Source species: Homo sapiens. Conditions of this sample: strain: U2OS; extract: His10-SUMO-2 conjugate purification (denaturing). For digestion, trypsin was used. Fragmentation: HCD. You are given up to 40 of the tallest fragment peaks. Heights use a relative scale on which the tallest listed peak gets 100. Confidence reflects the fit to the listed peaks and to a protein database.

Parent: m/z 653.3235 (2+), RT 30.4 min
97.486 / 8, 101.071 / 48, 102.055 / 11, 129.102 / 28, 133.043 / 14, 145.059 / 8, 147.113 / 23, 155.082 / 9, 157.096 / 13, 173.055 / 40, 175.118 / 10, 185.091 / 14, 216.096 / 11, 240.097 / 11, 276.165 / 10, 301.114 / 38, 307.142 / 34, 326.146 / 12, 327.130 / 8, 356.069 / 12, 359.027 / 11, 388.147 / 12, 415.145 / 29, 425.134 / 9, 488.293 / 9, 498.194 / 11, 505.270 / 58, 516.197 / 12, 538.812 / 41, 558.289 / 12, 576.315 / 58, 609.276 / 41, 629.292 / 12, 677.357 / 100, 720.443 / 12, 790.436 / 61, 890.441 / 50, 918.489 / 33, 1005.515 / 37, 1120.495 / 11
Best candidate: [Carbamyl]-EQSQLTATQTR
How sure: firm
Alternatives: none found
Modifications: carbamylation on the N-terminus
Monoisotopic mass: 1304.6321 Da
Mass error: +0.3 ppm
Matched intensity: 59%
Source protein: Pre-mRNA-processing-splicing factor 8 (PRPF8, Q6P2Q9)
Observed mass: 1304.632 Da
Fragment matches: 101.071: immonium Q, 102.055: immonium E, 145.059: a(1)+, 173.055: b(1)+, 175.118: y(1)+, 216.096: int QS, 276.165: y(2)+, 301.114: b(2)+, 388.147: b(3)+, 498.194: b(4)-H2O+, 505.270: y(4)+, 516.197: b(4)+, 558.289: y(5)-H2O+, 576.315: y(5)+, 629.292: b(5)+, 677.357: y(6)+, 790.436: y(7)+, 918.489: y(8)+, 1005.515: y(9)+